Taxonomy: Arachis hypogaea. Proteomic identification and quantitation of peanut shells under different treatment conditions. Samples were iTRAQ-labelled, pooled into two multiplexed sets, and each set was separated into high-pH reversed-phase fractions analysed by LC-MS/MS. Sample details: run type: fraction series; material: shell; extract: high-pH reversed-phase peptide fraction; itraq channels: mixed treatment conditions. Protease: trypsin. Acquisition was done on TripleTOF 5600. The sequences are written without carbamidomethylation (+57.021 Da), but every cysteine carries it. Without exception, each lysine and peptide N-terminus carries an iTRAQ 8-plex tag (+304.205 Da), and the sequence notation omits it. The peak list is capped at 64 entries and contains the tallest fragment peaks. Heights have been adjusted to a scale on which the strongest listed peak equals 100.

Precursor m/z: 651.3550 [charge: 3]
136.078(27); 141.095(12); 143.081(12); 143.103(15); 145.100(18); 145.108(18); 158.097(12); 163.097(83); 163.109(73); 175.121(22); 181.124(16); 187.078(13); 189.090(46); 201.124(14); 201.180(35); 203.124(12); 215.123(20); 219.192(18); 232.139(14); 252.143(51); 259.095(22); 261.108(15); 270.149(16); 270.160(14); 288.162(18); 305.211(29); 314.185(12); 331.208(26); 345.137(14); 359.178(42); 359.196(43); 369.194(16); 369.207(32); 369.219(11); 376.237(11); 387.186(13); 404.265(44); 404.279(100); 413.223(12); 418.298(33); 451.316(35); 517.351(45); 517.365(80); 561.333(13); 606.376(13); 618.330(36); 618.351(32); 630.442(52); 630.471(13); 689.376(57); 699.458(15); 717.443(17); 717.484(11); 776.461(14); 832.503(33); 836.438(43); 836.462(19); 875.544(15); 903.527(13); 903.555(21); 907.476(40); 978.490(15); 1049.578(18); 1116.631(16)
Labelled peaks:
175.12 → y1
232.14 → y2
331.21 → y3
618.33 → y6
689.38 → y7
836.44 → y8
907.48 → y9
404.28 → b1
517.37 → b2
630.44 → b3
717.48 → b4
832.50 → b5
903.56 → b6
314.19 → y3-17
699.46 → b4-18
875.54 → a6
345.14 → int. SN[Deamidated]AA
387.19 → int. LSN[Deamidated]A
305.21 → whole tag
Best hit: VILSN[Deamidated]AAAAFAGMVVGR
How sure: 90%
Also possible: n/a
Theoretical neutral mass: 1951.0868 Da
Mass error: -22.3 ppm
Matched intensity: 37%
Cleavages seen: 13 of 16
Protein: Uncharacterized protein (Ahy_A01g004804, A0A445EXA4)
Residues: 271-287
Order taken from the database: G12-V14